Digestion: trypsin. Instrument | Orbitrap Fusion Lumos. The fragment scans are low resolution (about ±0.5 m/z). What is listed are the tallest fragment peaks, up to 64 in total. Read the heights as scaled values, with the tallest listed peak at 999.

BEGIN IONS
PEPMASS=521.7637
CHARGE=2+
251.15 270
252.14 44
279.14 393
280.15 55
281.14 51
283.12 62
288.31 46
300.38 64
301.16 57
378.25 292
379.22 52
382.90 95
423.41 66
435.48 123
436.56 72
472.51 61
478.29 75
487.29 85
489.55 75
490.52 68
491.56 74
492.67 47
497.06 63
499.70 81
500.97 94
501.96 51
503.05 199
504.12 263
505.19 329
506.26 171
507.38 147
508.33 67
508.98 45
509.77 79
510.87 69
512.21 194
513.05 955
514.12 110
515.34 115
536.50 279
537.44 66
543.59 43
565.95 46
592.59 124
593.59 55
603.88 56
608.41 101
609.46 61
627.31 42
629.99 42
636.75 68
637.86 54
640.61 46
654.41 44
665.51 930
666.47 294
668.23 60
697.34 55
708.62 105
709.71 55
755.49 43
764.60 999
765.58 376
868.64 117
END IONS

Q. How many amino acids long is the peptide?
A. It contains 8 residues.

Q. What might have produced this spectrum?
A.
#1 DYVETFLR 0.99

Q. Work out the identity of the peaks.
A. y2 288.31 | y3 435.48 | y4 536.50 | y5 665.51 | y6 764.60 | y6++ 382.90 | b2 279.14 | b3 378.25 | b4 507.38 | b5 608.41 | b6 755.49 | b7 868.64 | a2 251.15 | precursor-H2O++ 513.05 | b3 M+1 379.22 | b4 M+1 508.33 | y4 M+1 537.44 | y5 M+1 666.47 | y6 M+1 765.58

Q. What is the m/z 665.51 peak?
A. Peak at m/z 665.51, assigned y5: the last 5 residues (ETFLR), charge 1+.

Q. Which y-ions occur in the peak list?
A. y2, y3, y4, y5 and y6.

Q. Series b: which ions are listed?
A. b2, b3, b4, b5, b6 and b7.

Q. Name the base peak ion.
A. Ion: y6. m/z: 764.60. Corresponds to the last 6 residues (VETFLR), charge 1+.